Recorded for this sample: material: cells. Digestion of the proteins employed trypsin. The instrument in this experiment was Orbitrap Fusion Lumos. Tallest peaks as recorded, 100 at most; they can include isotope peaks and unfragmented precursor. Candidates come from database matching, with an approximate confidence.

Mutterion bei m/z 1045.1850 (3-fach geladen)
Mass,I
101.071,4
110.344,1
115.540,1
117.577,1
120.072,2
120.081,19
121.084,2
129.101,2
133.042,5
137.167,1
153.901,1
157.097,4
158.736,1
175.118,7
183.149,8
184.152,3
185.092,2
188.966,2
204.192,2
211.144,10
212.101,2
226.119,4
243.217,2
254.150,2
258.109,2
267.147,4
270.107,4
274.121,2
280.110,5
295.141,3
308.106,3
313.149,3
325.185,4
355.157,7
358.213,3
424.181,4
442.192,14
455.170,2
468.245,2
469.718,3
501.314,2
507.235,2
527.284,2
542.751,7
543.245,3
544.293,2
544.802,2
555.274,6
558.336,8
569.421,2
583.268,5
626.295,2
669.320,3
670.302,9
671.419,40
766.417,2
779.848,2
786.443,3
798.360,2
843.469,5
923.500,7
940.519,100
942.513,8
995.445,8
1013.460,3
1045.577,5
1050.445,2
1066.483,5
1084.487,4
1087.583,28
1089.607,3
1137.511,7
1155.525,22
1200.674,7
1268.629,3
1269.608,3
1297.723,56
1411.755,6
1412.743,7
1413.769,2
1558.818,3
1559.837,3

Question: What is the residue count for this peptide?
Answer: The peptide is 29 residues long.

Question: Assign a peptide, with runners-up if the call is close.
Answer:
1. SPQELDQGTGAALC(+57.02)FFNPLFPGDLGPTKR	0.99

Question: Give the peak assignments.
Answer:
ion	m/z
y1	175.118
y4	501.314
y5	558.336
y6	671.419
y7	786.443
y8	843.469
y9	940.519
y10	1087.583
y10++	544.293
y11	1200.674
y12	1297.723
y13	1411.755
y14	1558.818
b2	185.092
b3	313.149
b4	442.192
b5	555.274
b6	670.302
b7	798.360
b10	1013.460
b11	1084.487
b12	1155.525
b13	1268.629
y9-NH3	923.500
b3-H2O	295.141
b4-H2O	424.181
b10-H2O	995.445
b11-H2O	1066.483
b12-H2O	1137.511
a2	157.097
a5	527.284
internal-PL-CO	183.149
internal-PL	211.144
internal-NP	212.101
internal-PQ	226.119
internal-QE	258.109
internal-PGD	270.107
internal-LC(+57.02)	274.121
internal-C(+57.02)F-CO	280.110
internal-C(+57.02)F	308.106
internal-NPL	325.185
internal-PQE	355.157
internal-PLF	358.213
internal-C(+57.02)FF	455.170
internal-PQEL	468.245
internal-PQELD	583.268
Q immonium	101.071
F immonium	120.081
C(cam) immonium	133.042
F immonium M+1	121.084